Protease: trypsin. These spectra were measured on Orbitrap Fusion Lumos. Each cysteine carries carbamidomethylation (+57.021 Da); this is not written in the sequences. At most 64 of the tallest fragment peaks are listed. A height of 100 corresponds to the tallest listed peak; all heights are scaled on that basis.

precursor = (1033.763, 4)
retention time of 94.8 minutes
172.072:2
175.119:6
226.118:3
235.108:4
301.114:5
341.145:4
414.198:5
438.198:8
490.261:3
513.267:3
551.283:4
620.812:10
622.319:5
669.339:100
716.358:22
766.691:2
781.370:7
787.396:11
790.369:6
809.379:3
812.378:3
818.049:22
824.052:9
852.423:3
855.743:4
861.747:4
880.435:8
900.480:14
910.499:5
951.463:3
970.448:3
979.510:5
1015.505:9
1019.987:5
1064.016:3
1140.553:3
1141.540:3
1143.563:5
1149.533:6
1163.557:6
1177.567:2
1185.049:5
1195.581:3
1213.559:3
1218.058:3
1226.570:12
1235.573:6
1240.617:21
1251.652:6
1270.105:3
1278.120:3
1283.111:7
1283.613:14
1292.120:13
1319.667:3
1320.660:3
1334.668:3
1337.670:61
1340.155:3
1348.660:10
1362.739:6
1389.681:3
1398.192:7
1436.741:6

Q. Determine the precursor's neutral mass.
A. Result 4131.023 Da; calc: (m/z − 1.00728) × 4.

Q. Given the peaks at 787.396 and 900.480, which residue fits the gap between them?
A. Here the gap is 113.084, a match for leucine or isoleucine (L/I) with its residue mass of 113.084.

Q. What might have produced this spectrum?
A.
1) NGELVMHVVSEHVENAGVHSGDATLIVPPQDLAPETVDR	99%

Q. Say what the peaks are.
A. 172.07 (b2) | 175.12 (y1) | 226.12 (int(PQ)) | 301.11 (b3) | 341.15 (int(PQD)) | 414.20 (b4) | 438.20 (int(PPQD)) | 490.26 (y4) | 513.27 (b5) | 551.28 (int(PPQDL)) | 620.81 (y11^2) | 622.32 (int(PPQDLA)) | 669.34 (y12^2) | 716.36 (y6) | 766.69 (b22^3) | 781.37 (b7) | 787.40 (y7) | 790.37 (b23^3) | 824.05 (b24^3) | 861.75 (b25^3) | 880.44 (b8) | 900.48 (y8) | 951.46 (b18^2) | 979.51 (b9) | 1015.51 (y9) | 1019.99 (b19^2) | 1143.56 (y10) | 1149.53 (b22^2) | 1177.57 (b11-18) | 1185.05 (b23^2) | 1195.58 (b11) | 1226.57 (b24-18^2) | 1235.57 (b24^2) | 1240.62 (y11) | 1283.11 (b25-18^2) | 1283.61 (b25-17^2) | 1292.12 (b25^2) | 1319.67 (y12-18) | 1320.66 (y12-18 iso1) | 1337.67 (y12) | 1340.16 (b26-17^2) | 1348.66 (b26^2) | 1389.68 (b27-17^2) | 1398.19 (b27^2) | 1436.74 (y13)

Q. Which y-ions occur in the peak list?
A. y1, y4, y6, y7, y8, y9, y10, y11, y12 and y13.

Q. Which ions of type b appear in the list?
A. b2, b3, b4, b5, b7, b8, b9, b11, b18, b19, b22, b23, b24, b25, b26 and b27.

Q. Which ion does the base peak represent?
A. The peak at m/z 669.339 is y12^2: the last 12 residues (PPQDLAPETVDR), charge 2+.